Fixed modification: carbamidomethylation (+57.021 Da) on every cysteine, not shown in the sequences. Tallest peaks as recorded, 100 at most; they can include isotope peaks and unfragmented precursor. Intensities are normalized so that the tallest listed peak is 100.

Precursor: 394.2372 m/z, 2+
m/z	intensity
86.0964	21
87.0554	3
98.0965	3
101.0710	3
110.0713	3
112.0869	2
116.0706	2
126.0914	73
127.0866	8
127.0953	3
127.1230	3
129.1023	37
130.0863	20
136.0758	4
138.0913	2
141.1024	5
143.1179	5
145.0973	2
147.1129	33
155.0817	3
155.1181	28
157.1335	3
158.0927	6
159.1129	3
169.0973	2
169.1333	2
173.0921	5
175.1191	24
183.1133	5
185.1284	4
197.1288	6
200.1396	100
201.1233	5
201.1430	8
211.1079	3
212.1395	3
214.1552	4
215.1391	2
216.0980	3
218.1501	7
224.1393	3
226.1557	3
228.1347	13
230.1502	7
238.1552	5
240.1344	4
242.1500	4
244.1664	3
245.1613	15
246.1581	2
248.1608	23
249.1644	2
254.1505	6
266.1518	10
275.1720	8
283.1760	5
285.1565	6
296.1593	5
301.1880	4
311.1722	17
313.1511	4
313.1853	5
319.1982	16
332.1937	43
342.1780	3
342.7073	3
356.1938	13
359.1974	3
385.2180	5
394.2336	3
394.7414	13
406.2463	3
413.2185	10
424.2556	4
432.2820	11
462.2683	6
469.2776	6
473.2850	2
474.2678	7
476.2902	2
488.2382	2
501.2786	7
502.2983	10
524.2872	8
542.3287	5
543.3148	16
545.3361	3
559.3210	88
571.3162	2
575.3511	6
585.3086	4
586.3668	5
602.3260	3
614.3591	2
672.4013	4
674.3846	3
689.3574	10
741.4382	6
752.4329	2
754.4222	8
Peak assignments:
147.1129  y(1) +K
218.1501  y(2) +A
319.1982  y(3) +T
432.2820  y(4) +I
674.3846  y(6) +NQ
228.1347  b(2) +IN
356.1938  b(3) +Q
469.2776  b(4) +I
129.1023  y(1)-H2O
130.0863  y(1)-NH3
201.1233  y(2)-NH3
301.1880  y(3)-H2O
542.3287  y(5)-H2O
543.3148  y(5)-NH3
211.1079  b(2)-NH3
200.1396  a(2)
86.0964  L/I immonium
87.0554  N immonium
101.0710  Q immonium
201.1430  a(2) isotope
Peptide candidates: {"INQITAK": "confident, 99%"}
Mods: none
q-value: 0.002
Precursor neutral mass: 786.460 Da
Stretches of unproven order: none

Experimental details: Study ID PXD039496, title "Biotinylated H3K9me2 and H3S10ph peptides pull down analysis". The analysed material came from Mus musculus. Recorded for this sample: strain: EGFP-SSC cell line; material: spermatogonial stem cell lysate; treatment: H3K9me2 peptide bait; time: 48 h differentiation co-culture; extract: biotin-streptavidin peptide pull-down, on-bead digest. Proteins were proteolysed with trypsin. Acquisition instrument: Orbitrap Fusion Lumos. Note that fragments of known charge are reported as if singly charged.